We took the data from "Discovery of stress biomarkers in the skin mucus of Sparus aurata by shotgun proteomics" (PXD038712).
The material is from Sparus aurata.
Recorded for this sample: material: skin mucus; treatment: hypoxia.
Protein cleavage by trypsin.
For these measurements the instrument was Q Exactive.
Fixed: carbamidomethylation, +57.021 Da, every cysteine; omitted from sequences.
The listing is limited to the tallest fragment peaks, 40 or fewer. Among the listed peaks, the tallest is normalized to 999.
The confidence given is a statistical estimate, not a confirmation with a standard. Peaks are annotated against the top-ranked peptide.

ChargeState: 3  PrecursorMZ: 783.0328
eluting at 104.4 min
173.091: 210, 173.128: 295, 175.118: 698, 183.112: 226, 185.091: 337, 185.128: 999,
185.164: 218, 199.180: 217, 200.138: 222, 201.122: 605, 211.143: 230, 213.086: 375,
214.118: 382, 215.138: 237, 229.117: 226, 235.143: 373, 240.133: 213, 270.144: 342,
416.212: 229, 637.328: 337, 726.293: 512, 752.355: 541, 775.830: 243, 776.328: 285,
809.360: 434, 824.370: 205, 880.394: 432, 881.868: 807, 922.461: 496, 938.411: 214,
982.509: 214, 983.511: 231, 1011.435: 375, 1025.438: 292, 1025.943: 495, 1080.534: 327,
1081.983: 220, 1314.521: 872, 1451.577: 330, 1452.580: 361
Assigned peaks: 185.13 b2; 1314.52 y12; 881.87 y16^2; 175.12 y1; 201.12 int(LS); 726.29 y13^2; 1025.94 y19^2+i; 809.36 y7; 880.39 y8; 213.09 int(PD); 1011.44 y9; 1452.58 y13+i; 185.09 int(PD-28); 1451.58 y13; 173.13 int(LS-28); 1025.44 y19^2; 776.33 y14^2+i; 775.83 y14^2; 211.14 int(LP); 183.11 int(LS-18); 1081.98 y20^2; 938.41 y17^2
Possible peptides:
#1 ALLSSLPDVHGDMMASESTTER 0.99
Formula: C96H159N27O37S2; Theoretical neutral mass: 2346.0832 Da; Error: -2.8 ppm; Matched intensity: 65%; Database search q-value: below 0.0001; Protein match: Tubulin-specific chaperone D (TBCD, A0A671Z015); Protein positions: 38-59; Species: Sparus aurata; Measured neutral mass: 2346.077 Da